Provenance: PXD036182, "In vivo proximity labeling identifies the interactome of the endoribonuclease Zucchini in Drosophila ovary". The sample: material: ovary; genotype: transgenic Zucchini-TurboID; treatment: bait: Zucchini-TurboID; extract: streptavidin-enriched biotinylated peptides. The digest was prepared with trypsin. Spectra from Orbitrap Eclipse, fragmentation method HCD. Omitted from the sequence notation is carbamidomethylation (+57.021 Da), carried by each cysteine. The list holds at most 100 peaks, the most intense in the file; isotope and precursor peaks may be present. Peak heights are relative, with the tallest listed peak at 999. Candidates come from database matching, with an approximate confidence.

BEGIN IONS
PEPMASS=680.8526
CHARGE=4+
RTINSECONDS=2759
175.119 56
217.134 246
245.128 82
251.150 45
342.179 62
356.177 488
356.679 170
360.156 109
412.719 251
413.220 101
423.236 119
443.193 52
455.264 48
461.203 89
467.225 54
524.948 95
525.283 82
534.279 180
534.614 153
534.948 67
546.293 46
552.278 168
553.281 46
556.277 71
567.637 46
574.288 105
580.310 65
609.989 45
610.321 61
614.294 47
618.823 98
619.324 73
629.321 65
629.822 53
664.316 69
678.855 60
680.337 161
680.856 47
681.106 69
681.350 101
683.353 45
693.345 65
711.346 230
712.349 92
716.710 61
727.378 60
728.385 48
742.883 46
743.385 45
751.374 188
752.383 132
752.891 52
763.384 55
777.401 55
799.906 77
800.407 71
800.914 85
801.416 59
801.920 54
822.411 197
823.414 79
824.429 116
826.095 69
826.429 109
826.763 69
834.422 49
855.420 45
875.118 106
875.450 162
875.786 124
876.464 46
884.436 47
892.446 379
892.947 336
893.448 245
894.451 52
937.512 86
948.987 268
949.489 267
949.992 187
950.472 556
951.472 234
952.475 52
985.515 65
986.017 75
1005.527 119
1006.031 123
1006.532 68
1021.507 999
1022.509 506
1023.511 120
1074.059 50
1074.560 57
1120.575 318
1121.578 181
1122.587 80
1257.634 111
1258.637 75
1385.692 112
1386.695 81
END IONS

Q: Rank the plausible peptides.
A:
- PFDTIHLIGQNVGAHVAGAAAQEFTR (firm, 99%)

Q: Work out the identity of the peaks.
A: [(175.12, "y1"), (217.13, "a2"), (245.13, "b2"), (251.15, "int. IH"), (342.18, "int. QNV"), (356.18, "b6++"), (356.68, "b6++ isotope"), (360.16, "b3"), (412.72, "b7++"), (413.22, "b7++ isotope"), (423.24, "y3"), (443.19, "b4-H2O"), (461.20, "b4"), (467.23, "y9-NH3++"), (534.28, "b15+++"), (534.61, "b15+++ isotope"), (534.95, "b15+++ 2nd isotope"), (546.29, "a5"), (552.28, "y4"), (553.28, "y4 isotope"), (556.28, "b5-H2O"), (574.29, "b5"), (609.99, "b18+++"), (610.32, "b18+++ isotope"), (618.82, "b11++"), (619.32, "b11++ isotope"), (629.32, "y12++"), (629.82, "y12++ isotope"), (680.86, "prec++++"), (681.11, "prec++++ isotope"), (683.35, "a6"), (693.35, "y14++"), (711.35, "b6"), (712.35, "b6 isotope"), (742.88, "y15++"), (743.39, "y15++ isotope"), (751.37, "y6"), (752.38, "y6 isotope"), (799.91, "y16++"), (800.41, "y16++ isotope"), (800.91, "b15++"), (801.42, "b15++ isotope"), (801.92, "b15++ 2nd isotope"), (822.41, "y7"), (823.41, "y7 isotope"), (824.43, "b7"), (826.10, "y24+++"), (826.43, "y24+++ isotope"), (826.76, "y24+++ 2nd isotope"), (855.42, "y17-NH3++"), (875.12, "y25+++"), (875.45, "y25+++ isotope"), (875.79, "y25+++ 2nd isotope"), (892.45, "y18++"), (892.95, "y18++ isotope"), (893.45, "y18++ 2nd isotope"), (937.51, "b8"), (948.99, "y19++"), (949.49, "y19++ isotope"), (949.99, "y19++ 2nd isotope"), (950.47, "y9"), (951.47, "y9 isotope"), (952.48, "y9 2nd isotope"), (985.52, "b20++"), (986.02, "b20++ isotope"), (1005.53, "y20++"), (1006.03, "y20++ isotope"), (1006.53, "y20++ 2nd isotope"), (1021.51, "y10"), (1022.51, "y10 isotope"), (1023.51, "y10 2nd isotope"), (1074.06, "y21++"), (1074.56, "y21++ isotope"), (1120.58, "y11"), (1121.58, "y11 isotope"), (1122.59, "y11 2nd isotope"), (1257.63, "y12"), (1258.64, "y12 isotope"), (1385.69, "y14"), (1386.70, "y14 isotope")]

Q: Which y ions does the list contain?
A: y1, y3, y4, y6, y7, y9, y10, y11, y12, y14, y15, y16, y18, y19, y20, y21, y24 and y25.